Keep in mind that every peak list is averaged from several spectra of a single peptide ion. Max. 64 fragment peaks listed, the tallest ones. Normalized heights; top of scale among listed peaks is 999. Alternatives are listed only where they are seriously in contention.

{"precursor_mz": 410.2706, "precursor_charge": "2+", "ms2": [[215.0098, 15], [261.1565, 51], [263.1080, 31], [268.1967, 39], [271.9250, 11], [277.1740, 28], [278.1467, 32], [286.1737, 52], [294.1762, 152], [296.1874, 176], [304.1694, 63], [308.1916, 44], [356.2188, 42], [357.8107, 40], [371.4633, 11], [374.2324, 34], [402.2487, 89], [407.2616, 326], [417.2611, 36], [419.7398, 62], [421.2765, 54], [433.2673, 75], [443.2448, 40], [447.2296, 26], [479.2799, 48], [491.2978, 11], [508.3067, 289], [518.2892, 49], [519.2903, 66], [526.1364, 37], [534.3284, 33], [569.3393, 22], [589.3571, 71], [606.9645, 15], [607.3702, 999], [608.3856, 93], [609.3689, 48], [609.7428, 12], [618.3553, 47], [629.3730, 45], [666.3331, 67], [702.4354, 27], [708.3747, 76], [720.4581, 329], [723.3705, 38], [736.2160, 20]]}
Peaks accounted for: y2 294.1762, y3 407.2616, y4 508.3067, y5 607.3702, y6 720.4581, y5-H2O 589.3571, y6-H2O 702.4354, LF internal 261.1565
Candidate peptides:
- VIVTLFK	99%
Cleavages seen: 5 of 6

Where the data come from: The sample material stems from Zea mays. Fragmentation was done with CID.